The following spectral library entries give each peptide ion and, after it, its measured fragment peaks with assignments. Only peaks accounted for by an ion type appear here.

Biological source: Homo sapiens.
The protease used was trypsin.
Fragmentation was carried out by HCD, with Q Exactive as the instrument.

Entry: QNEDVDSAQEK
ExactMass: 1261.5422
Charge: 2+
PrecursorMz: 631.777
ms2:
- [101.071, 207, "a1"]
- [102.055, 154, "imm E"]
- [129.102, 205, "y1-H2O"]
- [130.086, 81, "y1-NH3"]
- [147.113, 215, "y1"]
- [225.098, 79, "b2-H2O"]
- [226.082, 190, "b2-NH3"]
- [243.108, 119, "b2"]
- [244.092, 52, "int. NE"]
- [245.076, 70, "int. ED"]
- [258.145, 64, "y2-H2O"]
- [276.155, 138, "y2"]
- [354.140, 52, "b3-H2O"]
- [355.124, 170, "b3-NH3"]
- [404.213, 67, "y3"]
- [469.166, 58, "b4-H2O"]
- [470.151, 325, "b4-NH3"]
- [475.251, 102, "y4"]
- [562.282, 287, "y5"]
- [569.220, 57, "b5-NH3"]
- [622.772, 999, "prec-H2O++"]
- [659.295, 54, "y6-H2O"]
- [677.308, 546, "y6"]
- [683.264, 75, "b6-H2O"]
- [776.378, 212, "y7"]
- [891.406, 184, "y8"]
- [1002.444, 48, "y9-H2O"]
- [1020.446, 154, "y9"]
Probability: 99%

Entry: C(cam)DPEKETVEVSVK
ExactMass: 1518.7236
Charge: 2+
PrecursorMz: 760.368
ms2:
- [129.102, 167, "y1-H2O"]
- [130.086, 70, "y1-NH3"]
- [133.043, 32, "a1"]
- [147.113, 227, "y1"]
- [199.108, 30, "int. PE-CO"]
- [227.102, 89, "int. PE"]
- [246.181, 94, "y2"]
- [248.069, 42, "a2"]
- [276.064, 208, "b2"]
- [333.213, 159, "y3"]
- [355.197, 74, "int. PEK"]
- [432.281, 109, "y4"]
- [502.162, 49, "b4"]
- [509.793, 51, "y9++"]
- [544.733, 45, "b9++"]
- [561.324, 57, "y5"]
- [594.262, 24, "b10++"]
- [613.837, 42, "y11-H2O++"]
- [622.839, 999, "y11++"]
- [628.775, 71, "b11-H2O++"]
- [637.781, 29, "b11++"]
- [660.397, 25, "y6"]
- [680.352, 47, "y12++"]
- [751.362, 137, "prec-H2O++"]
- [751.859, 202, "prec-NH3++"]
- [890.482, 116, "y8"]
- [959.409, 29, "b8"]
- [1018.577, 88, "y9"]
- [1088.456, 41, "b9"]
- [1187.522, 33, "b10"]
- [1244.670, 114, "y11"]
- [1256.549, 29, "b11-H2O"]
- [1274.559, 24, "b11"]
Probability: 99%

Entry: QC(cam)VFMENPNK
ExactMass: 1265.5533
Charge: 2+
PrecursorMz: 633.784
ms2:
- [101.071, 168, "a1"]
- [120.081, 195, "imm F"]
- [129.102, 910, "y1-H2O"]
- [130.086, 105, "y1-NH3"]
- [147.113, 289, "y1"]
- [212.103, 110, "int. NP"]
- [261.102, 65, "a2"]
- [261.156, 112, "y2"]
- [271.085, 140, "b2-H2O"]
- [272.069, 629, "b2-NH3"]
- [289.096, 291, "b2"]
- [341.181, 146, "y3-NH3"]
- [358.208, 567, "y3"]
- [370.154, 101, "b3-H2O"]
- [371.138, 559, "b3-NH3"]
- [388.164, 117, "b3"]
- [455.223, 81, "y4-NH3"]
- [472.250, 267, "y4"]
- [517.221, 66, "b4-H2O"]
- [518.206, 211, "b4-NH3"]
- [601.294, 296, "y5"]
- [624.777, 999, "prec-H2O++"]
- [732.333, 441, "y6"]
- [777.306, 116, "b6-H2O"]
- [879.401, 612, "y7"]
- [891.346, 179, "b7-H2O"]
- [978.470, 282, "y8"]
Probability: 99%